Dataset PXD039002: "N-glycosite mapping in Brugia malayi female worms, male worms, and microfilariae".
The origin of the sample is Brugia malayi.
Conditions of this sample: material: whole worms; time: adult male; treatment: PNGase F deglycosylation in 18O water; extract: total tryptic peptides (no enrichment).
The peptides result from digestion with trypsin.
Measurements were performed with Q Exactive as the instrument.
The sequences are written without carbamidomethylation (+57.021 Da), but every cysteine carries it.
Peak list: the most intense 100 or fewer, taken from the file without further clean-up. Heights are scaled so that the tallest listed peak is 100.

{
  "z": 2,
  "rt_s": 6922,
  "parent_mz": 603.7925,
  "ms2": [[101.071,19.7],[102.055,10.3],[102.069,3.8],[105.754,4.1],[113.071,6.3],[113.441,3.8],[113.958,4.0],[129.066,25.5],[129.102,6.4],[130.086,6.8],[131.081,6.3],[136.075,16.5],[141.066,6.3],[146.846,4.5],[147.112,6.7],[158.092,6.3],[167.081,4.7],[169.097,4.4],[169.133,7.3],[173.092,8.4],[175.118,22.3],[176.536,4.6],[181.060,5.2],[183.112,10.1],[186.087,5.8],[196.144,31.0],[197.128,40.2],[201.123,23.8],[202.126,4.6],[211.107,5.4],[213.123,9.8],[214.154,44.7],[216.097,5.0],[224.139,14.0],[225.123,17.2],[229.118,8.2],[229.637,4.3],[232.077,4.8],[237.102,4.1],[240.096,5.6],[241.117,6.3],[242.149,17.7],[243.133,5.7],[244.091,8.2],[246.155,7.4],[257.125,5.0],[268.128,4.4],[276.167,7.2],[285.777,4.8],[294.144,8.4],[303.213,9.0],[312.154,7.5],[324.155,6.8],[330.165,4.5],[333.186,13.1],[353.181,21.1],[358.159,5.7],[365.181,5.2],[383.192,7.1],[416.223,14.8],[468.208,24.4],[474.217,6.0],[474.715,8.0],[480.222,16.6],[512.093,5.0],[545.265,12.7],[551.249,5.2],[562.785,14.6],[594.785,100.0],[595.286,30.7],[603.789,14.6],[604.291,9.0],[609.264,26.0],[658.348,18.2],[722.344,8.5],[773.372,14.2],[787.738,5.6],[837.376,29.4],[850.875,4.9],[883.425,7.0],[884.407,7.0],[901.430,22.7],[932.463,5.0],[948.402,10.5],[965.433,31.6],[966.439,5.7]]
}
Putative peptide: QIQDLEM[Oxidation]SAR
Confidence: very high
Molecular formula: C48H83N15O19S | Theoretical neutral mass: 1205.5710 Da | Mass error: -0.5 ppm | Neutral mass: 1205.570 Da | Order not shown by the fragments: Q1-I2
Identified fragments: 101.07 (a(1)), 102.06 (imm. E), 158.09 (y(1)-17), 175.12 (y(1)), 201.12 (int(DL-28)), 202.13 (int(DL-28) isotope), 214.15 (a(2)), 216.10 (int(QD-28)), 224.14 (b(2)-18), 225.12 (b(2)-17), 229.12 (int(DL)), 242.15 (b(2)), 243.13 (int(LE)), 244.09 (int(QD)), 246.16 (y(2)), 333.19 (y(3)), 353.18 (b(3)-17), 358.16 (int(DLE)), 416.22 (y(4)-64), 468.21 (b(4)-17), 474.22 (y(8)-18^2), 480.22 (y(4)), 545.27 (y(5)-64), 594.79 (p-18^2), 595.29 (p-18^2 isotope), 603.79 (p^2), 604.29 (p^2 isotope), 609.26 (y(5)), 658.35 (y(6)-64), 722.34 (y(6)), 773.37 (y(7)-64), 837.38 (y(7)), 901.43 (y(8)-64), 948.40 (y(8)-17), 965.43 (y(8)), 966.44 (y(8) isotope)